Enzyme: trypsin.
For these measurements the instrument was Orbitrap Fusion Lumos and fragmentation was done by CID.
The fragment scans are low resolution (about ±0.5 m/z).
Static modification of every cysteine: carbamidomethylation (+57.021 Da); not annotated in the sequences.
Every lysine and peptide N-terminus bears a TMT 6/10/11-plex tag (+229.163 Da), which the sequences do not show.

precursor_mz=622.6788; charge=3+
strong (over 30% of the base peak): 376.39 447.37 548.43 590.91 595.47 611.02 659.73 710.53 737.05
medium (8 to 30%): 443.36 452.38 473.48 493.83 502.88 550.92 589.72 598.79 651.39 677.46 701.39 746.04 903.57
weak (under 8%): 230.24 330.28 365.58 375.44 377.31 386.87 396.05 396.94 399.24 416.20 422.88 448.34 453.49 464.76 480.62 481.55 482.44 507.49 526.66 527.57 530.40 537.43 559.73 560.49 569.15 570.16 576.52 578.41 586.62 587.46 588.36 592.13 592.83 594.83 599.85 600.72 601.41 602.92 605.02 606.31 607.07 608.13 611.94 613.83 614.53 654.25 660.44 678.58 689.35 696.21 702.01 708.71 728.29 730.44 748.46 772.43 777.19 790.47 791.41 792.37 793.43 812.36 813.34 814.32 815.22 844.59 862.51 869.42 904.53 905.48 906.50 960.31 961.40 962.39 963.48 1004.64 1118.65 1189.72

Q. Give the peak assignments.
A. 376.39 (y1), 447.37 (y2), 548.43 (y3), 677.46 (y4), 748.46 (y5), 862.51 (y6), 589.72 (y9(2+)), 689.35 (b4), 790.47 (b5), 903.57 (b6), 452.38 (b6(2+)), 1004.64 (b7), 502.88 (b7(2+)), 1118.65 (b8), 1189.72 (b9), 595.47 (b9(2+)), 659.73 (b10(2+)), 710.53 (b11(2+)), 746.04 (b12(2+)), 730.44 (y5-H2O), 473.48 (y7-H2O(2+)), 772.43 (b5-H2O), 443.36 (b6-H2O(2+)), 493.83 (b7-H2O(2+)), 550.92 (b8-H2O(2+)), 701.39 (b11-H2O(2+)), 737.05 (b12-H2O(2+)), 377.31 (y1+i), 448.34 (y2+i), 678.58 (y4+i), 904.53 (b6+i)

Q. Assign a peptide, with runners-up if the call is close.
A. TTQETITNAETAK
P(correct): 99%